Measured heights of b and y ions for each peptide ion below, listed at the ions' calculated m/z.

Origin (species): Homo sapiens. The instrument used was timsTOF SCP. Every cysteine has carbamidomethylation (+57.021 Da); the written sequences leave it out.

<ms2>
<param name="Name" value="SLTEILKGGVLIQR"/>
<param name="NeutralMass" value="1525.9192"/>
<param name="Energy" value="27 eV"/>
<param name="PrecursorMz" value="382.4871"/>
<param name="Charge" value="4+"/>
<x>303.178 416.262 431.214 529.346 685.436 742.457 870.552</x>
<RelativeIntensity>100.0 98.1 41.1 63.6 21.5 64.5 10.3</RelativeIntensity>
<annotation>"y2" "y3" "b4" "y4" "y6" "y7" "y8"</annotation>
</ms2>

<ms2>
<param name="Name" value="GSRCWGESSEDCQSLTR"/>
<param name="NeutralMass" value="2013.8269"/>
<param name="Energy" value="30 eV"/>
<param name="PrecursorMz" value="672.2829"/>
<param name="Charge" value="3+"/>
<x>276.167 324.140 352.650 382.690 389.251 417.172 440.203 460.688 461.193 476.283 504.204 504.724 548.240 568.725 591.756 604.341 626.238 647.272 684.788 704.293 706.254 764.372 770.283 777.828 813.799 833.336 870.341 879.399 920.368 920.865 935.894 1007.400 1008.441 1095.474 1136.443 1311.548</x>
<RelativeIntensity>38.1 51.4 39.5 32.9 39.5 60.9 22.4 52.4 32.9 80.0 100.0 55.7 54.8 93.3 74.8 47.6 73.8 79.5 33.8 25.2 31.0 50.5 46.7 31.9 39.0 32.9 16.2 42.8 24.3 34.3 51.9 12.9 25.2 10.0 24.8 12.4</RelativeIntensity>
<annotation>"y2" "b5²⁺" "b6²⁺" "y6²⁺" "y3" "b7²⁺" "y7²⁺" "b8²⁺" "b4" "y4" "b9²⁺" "y8²⁺" "y9²⁺" "b10²⁺" "y10²⁺" "y5" "b11²⁺" "b5" "y12²⁺" "b6" "b12²⁺" "y6" "b13²⁺" "y13²⁺" "b14²⁺" "b7" "b15²⁺" "y7" "b8" "b16²⁺" "y15²⁺" "b9" "y8" "y9" "b10" "y11"</annotation>
</ms2>

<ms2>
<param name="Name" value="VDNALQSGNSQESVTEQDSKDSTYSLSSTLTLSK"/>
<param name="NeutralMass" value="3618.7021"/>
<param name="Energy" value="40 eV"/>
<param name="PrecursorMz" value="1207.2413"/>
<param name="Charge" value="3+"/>
<x>400.183 641.325 728.357 785.379 859.446 1211.036 1300.699 1554.229</x>
<RelativeIntensity>33.9 32.1 26.7 16.4 18.2 37.6 100.0 36.4</RelativeIntensity>
<annotation>"b4" "b6" "b7" "b8" "y16²⁺" "b23²⁺" "y12" "y29²⁺"</annotation>
</ms2>

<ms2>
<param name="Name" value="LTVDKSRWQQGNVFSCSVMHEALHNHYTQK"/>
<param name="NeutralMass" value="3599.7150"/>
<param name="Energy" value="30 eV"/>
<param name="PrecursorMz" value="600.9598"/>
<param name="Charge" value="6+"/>
<x>429.234 464.225 539.282 556.286 557.329 620.807 621.833 676.341 689.337 707.365 756.900 790.384 804.391 847.907 927.443 971.438 1377.666</x>
<RelativeIntensity>91.9 33.1 48.7 60.2 50.0 39.9 100.0 59.5 41.9 74.3 17.6 21.6 48.0 52.7 23.0 47.3 6.8</RelativeIntensity>
<annotation>"b4" "y7²⁺" "y4" "y9²⁺" "b5" "y10²⁺" "b10²⁺" "y5" "y11²⁺" "b12²⁺" "b13²⁺" "y6" "y13²⁺" "y14²⁺" "y7" "y16²⁺" "y11"</annotation>
</ms2>

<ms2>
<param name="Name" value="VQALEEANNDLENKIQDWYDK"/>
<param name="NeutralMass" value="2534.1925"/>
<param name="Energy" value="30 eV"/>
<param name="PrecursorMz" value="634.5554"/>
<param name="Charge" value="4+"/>
<x>299.171 605.299 611.282 670.341 726.362 741.378 783.875 854.368 933.437</x>
<RelativeIntensity>65.0 66.0 10.0 13.0 100.0 43.0 43.0 24.0 61.0</RelativeIntensity>
<annotation>"b3" "y9²⁺" "y4" "b6" "y11²⁺" "b7" "y12²⁺" "y6" "y15²⁺"</annotation>
</ms2>

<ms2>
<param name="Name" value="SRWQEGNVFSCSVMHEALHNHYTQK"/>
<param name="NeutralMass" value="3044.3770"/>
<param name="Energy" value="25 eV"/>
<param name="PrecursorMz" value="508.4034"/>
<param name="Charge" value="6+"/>
<x>539.282 556.286 620.807 676.341 847.907 858.385</x>
<RelativeIntensity>47.2 100.0 83.5 30.8 26.4 38.5</RelativeIntensity>
<annotation>"y4" "y9²⁺" "y10²⁺" "y5" "y14²⁺" "b7"</annotation>
</ms2>

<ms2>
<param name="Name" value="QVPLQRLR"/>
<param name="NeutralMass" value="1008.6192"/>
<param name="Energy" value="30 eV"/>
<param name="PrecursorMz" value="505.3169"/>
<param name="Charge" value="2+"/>
<x>228.134 288.203 438.271 444.304 572.363 685.447 722.431 782.500 835.515 881.568</x>
<RelativeIntensity>11.4 11.0 8.3 25.8 11.3 6.0 18.7 100.0 13.3 6.0</RelativeIntensity>
<annotation>"b2" "y2" "b4" "y3" "y4" "y5" "b6" "y6" "b7" "y7"</annotation>
</ms2>

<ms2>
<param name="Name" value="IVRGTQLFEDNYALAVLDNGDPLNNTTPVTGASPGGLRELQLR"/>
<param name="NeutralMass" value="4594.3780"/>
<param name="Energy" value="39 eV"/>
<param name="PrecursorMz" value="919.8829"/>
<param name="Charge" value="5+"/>
<x>677.383 754.381 768.473 810.923 825.968 846.441 876.492 1159.611</x>
<RelativeIntensity>67.2 60.9 70.3 100.0 46.1 62.5 46.1 42.2</RelativeIntensity>
<annotation>"y13²⁺" "b13²⁺" "b7" "b14²⁺" "y16²⁺" "b15²⁺" "y17²⁺" "b10"</annotation>
</ms2>

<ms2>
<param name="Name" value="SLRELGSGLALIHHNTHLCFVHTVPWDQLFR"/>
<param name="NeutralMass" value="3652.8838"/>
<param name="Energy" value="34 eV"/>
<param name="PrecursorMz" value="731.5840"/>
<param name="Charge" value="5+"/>
<x>481.248 649.836 678.357 800.426 864.436 913.510 961.489 1060.557</x>
<RelativeIntensity>55.5 100.0 52.3 42.2 55.5 29.7 48.4 25.0</RelativeIntensity>
<annotation>"y7²⁺" "y10²⁺" "y5" "b8" "y6" "b9" "y7" "y8"</annotation>
</ms2>

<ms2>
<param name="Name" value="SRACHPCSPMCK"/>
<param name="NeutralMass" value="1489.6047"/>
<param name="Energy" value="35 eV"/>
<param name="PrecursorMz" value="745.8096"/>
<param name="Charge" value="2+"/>
<x>307.143 475.208 535.237 612.267 622.269 869.351 879.352 1176.442 1184.476</x>
<RelativeIntensity>80.3 27.6 72.4 93.4 100.0 56.6 73.7 63.1 39.5</RelativeIntensity>
<annotation>"y2" "b4" "y4" "b5" "y5" "b7" "y7" "y9" "b10"</annotation>
</ms2>

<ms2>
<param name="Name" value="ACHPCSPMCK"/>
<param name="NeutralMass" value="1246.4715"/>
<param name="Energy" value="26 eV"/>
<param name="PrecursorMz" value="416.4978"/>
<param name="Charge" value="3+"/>
<x>307.143 369.134 438.184 440.180 508.709 535.237 588.724 622.269 626.217 879.352</x>
<RelativeIntensity>100.0 66.2 30.7 55.2 47.4 32.8 39.6 18.2 73.4 37.5</RelativeIntensity>
<annotation>"y2" "b3" "y3" "y7²⁺" "y8²⁺" "y4" "y9²⁺" "y5" "b5" "y7"</annotation>
</ms2>